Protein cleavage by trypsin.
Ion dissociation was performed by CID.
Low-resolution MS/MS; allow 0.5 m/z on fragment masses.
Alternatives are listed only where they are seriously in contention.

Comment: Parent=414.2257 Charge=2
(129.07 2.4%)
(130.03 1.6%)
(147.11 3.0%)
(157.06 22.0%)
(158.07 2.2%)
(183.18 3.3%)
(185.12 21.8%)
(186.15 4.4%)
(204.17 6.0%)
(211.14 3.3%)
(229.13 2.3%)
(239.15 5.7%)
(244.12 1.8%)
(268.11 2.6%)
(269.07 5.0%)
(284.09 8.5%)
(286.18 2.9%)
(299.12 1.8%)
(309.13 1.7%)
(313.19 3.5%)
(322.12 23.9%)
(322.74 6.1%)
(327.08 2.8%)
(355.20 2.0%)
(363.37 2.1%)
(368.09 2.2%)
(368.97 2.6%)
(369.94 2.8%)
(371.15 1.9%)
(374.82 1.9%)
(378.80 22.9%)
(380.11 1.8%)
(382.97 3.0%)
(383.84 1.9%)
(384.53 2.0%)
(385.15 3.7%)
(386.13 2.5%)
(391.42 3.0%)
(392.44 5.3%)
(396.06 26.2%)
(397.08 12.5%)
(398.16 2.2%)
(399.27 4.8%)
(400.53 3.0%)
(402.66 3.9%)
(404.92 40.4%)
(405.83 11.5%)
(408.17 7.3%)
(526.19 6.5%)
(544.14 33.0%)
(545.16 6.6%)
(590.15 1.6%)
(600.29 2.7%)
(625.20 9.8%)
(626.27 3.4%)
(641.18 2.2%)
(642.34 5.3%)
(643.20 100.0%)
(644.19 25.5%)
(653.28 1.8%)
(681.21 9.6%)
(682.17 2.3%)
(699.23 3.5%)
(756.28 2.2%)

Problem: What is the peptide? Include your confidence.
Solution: ALVEMHK [fairly confident]

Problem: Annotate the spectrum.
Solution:
m/z 643.20: y5
m/z 404.92: parent-H2O++
m/z 544.14: y4
m/z 396.06: b4-NH3
m/z 644.19: y5 M+1
m/z 322.12: y5++
m/z 378.80: y6++
m/z 157.06: a2
m/z 185.12: b2
m/z 625.20: y5-H2O
m/z 681.21: b6
m/z 284.09: y2 or b3
m/z 545.16: y4 M+1
m/z 385.15: a4
m/z 147.11: y1
m/z 129.07: y1-H2O
m/z 682.17: b6 M+1
m/z 756.28: y6

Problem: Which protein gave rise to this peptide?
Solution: Glucosamine-6-phosphate deaminase (nagB, P0A760), residues 51 to 57.

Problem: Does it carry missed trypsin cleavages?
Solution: None were missed.